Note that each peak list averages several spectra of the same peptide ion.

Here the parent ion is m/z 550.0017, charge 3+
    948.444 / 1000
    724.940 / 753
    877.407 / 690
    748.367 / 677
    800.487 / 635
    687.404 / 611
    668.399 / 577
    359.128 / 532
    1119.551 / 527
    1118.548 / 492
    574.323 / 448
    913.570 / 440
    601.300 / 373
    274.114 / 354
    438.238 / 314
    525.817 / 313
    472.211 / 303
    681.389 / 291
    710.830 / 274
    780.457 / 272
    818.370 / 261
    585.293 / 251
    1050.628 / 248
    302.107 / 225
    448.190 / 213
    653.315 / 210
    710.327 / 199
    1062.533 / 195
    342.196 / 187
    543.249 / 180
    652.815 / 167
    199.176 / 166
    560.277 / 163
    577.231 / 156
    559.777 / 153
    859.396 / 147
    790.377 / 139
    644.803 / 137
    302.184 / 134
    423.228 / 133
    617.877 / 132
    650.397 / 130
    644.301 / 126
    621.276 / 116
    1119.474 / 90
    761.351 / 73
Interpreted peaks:
574.323: y(5)+
687.404: y(6)+
800.487: y(7)+
913.570: y(8)+
1050.628: y(9)+
525.817: y(9)++
617.877: y(11)++
668.399: y(12)++
724.940: y(13)++
780.457: y(14)-NH3++
423.228: internal TAIH
Suggested sequence: AQITAIHLIIGTLQR
Estimated confidence: 99%
Modifications: none; Elemental formula: C74H130N22O20; Calculated monoisotopic mass: 1646.9832 Da; Bonds covered: 8 of 14; Residues whose order the peaks leave open: A1-Q2, A5-I6, G11-R15

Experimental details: The sample was sourced from Zea mays. MS2 fragmentation method: CID.